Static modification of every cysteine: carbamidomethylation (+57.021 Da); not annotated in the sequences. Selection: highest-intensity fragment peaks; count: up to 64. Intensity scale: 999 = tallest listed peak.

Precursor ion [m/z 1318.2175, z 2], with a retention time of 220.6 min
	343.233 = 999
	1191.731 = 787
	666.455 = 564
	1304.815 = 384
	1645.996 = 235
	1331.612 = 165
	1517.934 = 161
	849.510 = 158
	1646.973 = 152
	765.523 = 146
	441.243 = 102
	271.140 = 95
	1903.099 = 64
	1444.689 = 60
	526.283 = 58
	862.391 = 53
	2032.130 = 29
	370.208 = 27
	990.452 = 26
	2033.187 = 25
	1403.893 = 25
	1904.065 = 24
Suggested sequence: GAAAVAYEEQGANVLPLTDVPLIPVK
Match probability: 99%
Alternatives: none
Calculated mass: 2634.4269 Da; Error: -2.4 ppm; Intensity explained: 92%; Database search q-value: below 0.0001; Protein match: UDP-N-acetylmuramoyl-L-alanyl-D-glutamate--2,6-diaminopimelate ligase (murE, Q88N81); Protein positions: 56-81; Neutral mass: 2634.420 Da; Residues whose order the peaks leave open: G1-A4, G11-A12, P16-D19, P21-I23, P24-K26
Peak identities:
	343.233 = 999 y3
	1191.731 = 787 y11
	666.455 = 564 y6
	1304.815 = 384 y12
	1645.996 = 235 y16
	1331.612 = 165 b14
	1517.934 = 161 y14
	849.510 = 158 unknown
	1646.973 = 152 unknown
	765.523 = 146 y7
	441.243 = 102 b6
	271.140 = 95 b4
	1903.099 = 64 y18
	1444.689 = 60 b15
	526.283 = 58 internal PLTDV
	862.391 = 53 b9
	2032.130 = 29 y19
	370.208 = 27 b5
	990.452 = 26 b10
	2033.187 = 25 unknown
	1403.893 = 25 y13
	1904.065 = 24 unknown

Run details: The sample was prepared from Pseudomonas putida KT2440. Sample details: strain: PaW85 (KT2440 isogenic); material: whole cells; genotype: rluA deletion; medium: M9 glucose + casamino acids; time: mid-log phase. The digestion used trypsin. Instrument: LTQ Orbitrap XL.